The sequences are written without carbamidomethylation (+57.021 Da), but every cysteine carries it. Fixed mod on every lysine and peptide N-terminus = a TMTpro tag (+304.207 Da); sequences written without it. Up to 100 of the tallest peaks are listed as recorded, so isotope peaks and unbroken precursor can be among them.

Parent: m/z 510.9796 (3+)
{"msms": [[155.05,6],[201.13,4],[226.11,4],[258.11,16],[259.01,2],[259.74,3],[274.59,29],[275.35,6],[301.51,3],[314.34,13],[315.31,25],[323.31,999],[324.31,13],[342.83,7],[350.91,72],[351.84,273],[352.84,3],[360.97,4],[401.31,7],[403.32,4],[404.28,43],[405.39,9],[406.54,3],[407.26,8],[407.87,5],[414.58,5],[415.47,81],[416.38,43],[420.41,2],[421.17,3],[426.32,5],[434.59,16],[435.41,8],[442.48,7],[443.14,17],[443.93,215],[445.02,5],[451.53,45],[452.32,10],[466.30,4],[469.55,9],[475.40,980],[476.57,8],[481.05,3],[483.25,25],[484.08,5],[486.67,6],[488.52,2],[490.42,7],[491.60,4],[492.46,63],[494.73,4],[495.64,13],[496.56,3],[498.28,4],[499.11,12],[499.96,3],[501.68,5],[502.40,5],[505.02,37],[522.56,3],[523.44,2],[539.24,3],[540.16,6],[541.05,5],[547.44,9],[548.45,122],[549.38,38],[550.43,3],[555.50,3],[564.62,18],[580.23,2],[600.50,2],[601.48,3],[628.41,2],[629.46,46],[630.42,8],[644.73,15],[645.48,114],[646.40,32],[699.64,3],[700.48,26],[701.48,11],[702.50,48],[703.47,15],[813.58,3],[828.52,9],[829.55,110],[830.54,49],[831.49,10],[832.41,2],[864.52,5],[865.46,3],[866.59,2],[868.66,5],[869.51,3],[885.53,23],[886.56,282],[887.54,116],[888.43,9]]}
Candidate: VPQAEGPPK - 0.99
Backbone bonds with an ion: 7 of 8 | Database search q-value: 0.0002 | Source protein: Protein scribble homolog (SCRIB, Q14160) | Location: 1367-1375 | Organism: Homo sapiens | Order not fixed by the main ion series: P2-Q3
Annotation:
y3++: 323.31
b6: 886.56
y4++: 351.84
b6++: 443.93
y2: 548.45
b6 M+1: 887.54
y3: 645.48
b5: 829.55
b5++: 415.47
b4++: 350.91
b7++: 492.46
b5 M+1: 830.54
y4: 702.50
b3: 629.46
y1: 451.53
b1: 404.28
y2 M+1: 549.38
precursor-H2O+++: 505.02
y3 M+1: 646.40
b4: 700.48
y6-NH3: 885.53
y4 M+1: 703.47
b4 M+1: 701.48
b1 M+1: 405.39
b3 M+1: 630.42

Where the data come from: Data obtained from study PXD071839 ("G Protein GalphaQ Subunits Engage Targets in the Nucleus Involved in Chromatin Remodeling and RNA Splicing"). Taxon: Homo sapiens. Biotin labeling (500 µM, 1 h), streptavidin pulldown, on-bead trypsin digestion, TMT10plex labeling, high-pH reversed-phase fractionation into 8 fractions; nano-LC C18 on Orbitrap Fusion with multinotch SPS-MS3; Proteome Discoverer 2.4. Sample conditions: strain: HEK293A; material: cells; extract: streptavidin pulldown of biotinylated proteins; multiplexed conditions: Galphaq(Q209L)-TurboID, Galphaq(wild type)-TurboID, TurboID-CaaX control. Digest: trypsin. The instrument was Orbitrap Fusion, and the fragmentation method was CID. MS2 resolution: low (0.5 m/z tolerance).